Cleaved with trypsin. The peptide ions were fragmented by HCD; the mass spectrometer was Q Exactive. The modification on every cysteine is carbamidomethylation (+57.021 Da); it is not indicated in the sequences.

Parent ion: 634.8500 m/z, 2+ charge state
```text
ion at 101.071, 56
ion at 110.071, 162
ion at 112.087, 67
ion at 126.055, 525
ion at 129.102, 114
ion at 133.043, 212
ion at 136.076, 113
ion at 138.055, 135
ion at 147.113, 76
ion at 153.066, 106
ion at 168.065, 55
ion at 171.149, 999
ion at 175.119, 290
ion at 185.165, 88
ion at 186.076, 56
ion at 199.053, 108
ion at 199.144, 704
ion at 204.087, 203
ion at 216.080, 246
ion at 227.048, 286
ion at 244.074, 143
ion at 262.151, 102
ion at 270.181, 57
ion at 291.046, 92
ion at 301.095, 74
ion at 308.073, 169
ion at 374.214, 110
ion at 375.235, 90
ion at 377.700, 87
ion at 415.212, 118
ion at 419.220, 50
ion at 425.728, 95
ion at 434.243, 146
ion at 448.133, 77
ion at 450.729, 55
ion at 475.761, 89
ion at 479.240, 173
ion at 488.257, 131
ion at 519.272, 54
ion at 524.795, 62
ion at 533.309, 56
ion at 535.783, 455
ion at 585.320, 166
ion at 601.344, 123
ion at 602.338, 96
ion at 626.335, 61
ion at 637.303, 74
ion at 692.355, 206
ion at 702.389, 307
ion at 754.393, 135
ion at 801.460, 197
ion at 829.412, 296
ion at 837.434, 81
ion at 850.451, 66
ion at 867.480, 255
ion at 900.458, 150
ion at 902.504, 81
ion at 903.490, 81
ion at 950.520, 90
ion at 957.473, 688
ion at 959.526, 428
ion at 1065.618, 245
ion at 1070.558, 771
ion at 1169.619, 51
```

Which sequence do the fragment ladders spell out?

For precursor m/z 634.8500 and charge 2+: neutral mass 1267.685 Da.

The y-ion series, read from the C-terminus, with a start of 19.018 (water plus a proton):
y1 175.119: +156.101 = R
y2 262.151: +87.032 = S
y3 375.235: +113.084 = L/I
y? 692.355: +317.120 = a gap that could be M + W
y? 829.412: +137.057 = H
y? 900.458: +71.046 = A
y? 957.473: +57.015 = G
y? 1070.558: +113.085 = L/I
y? 1169.619: +99.061 = V
Between the last y ion and the whole peptide (MH+): 99.07 = V

That gives VVLGAH<gap 317.120>LSR; these steps do not settle the rest. Mass does not tell L from I, so L stands for either.

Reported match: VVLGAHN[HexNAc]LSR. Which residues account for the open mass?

317.120: N[HexNAc], 317.122 by calculation
The peptide's calculated mass is 1267.688 Da.

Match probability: 90%
Interpreted peaks: 175.119 -> y1 | 262.151 -> y2 | 375.235 -> y3 | 692.355 -> y4 | 829.412 -> y5 | 415.212 -> y5++ | 900.458 -> y6 | 450.729 -> y6++ | 957.473 -> y7 | 479.240 -> y7++ | 1070.558 -> y8 | 535.783 -> y8++ | 1169.619 -> y9 | 585.320 -> y9++ | 199.144 -> b2 | 171.149 -> a2 | 626.335 -> precursor-NH3++ | 270.181 -> internal-VLG | 110.071 -> imm H | 112.087 -> imm R-NH3